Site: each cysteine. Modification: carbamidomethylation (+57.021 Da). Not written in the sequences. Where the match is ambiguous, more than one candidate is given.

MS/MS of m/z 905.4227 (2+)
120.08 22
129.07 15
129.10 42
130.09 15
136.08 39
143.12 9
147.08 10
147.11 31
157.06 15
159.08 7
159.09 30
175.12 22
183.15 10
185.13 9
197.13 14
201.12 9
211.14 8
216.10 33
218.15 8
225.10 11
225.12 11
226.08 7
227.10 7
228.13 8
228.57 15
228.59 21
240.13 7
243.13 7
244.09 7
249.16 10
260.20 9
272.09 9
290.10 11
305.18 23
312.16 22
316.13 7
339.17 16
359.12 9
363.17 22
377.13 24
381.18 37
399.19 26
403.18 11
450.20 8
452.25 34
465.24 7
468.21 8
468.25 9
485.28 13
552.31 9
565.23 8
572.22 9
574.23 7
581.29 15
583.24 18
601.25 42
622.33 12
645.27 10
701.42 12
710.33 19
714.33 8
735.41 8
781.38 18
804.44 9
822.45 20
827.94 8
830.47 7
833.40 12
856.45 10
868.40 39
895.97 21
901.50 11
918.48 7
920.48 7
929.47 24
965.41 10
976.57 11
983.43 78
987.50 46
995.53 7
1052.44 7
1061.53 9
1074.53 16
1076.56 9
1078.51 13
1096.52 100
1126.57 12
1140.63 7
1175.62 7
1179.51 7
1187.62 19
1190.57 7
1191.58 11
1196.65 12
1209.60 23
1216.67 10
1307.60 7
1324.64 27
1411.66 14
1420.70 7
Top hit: [-17.0265]-QISSSDILDSAEEFSAK
Reliability: firm
Modified residues: cyclisation to pyroglutamate on the N-terminus | Elemental formula: C77H120N18O32 | Theoretical neutral mass: 1808.8316 Da | Intensity explained: 49% | Cleavages seen: 15 of 16 | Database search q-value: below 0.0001 | Taxon: Homo sapiens | Observed mass: 1808.831 Da
Peak assignments: 147.11 y1, 218.15 y2, 305.18 y3, 452.25 y4, 581.29 y5, 710.33 y6, 781.38 y7, 868.40 y8, 983.43 y9, 1096.52 y10, 1209.60 y11, 1324.64 y12, 1411.66 y13, 225.12 b2, 312.16 b3, 399.19 b4, 601.25 b6, 714.33 b7, 129.10 y1-H2O, 130.09 y1-NH3, 201.12 y2-NH3, 965.41 y9-H2O, 1078.51 y10-H2O, 1307.60 y12-NH3, 381.18 b4-H2O, 468.21 b5-H2O, 583.24 b6-H2O, 197.13 a2, 159.08 int. SA, 272.09 int. SSD-H2O, 290.10 int. SSD, 377.13 int. SSSD, 403.18 int. SSDI, 120.08 F immonium

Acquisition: The sample is from Homo sapiens. Sample conditions: material: stress granule immunoprecipitate; genotype: FUS wild type; treatment: anti-GFP pull-down (GFP-G3BP1); stress: sodium arsenite 0.5 mM. Enzyme: trypsin. Recorded with HCD fragmentation (instrument: Orbitrap Exploris 480).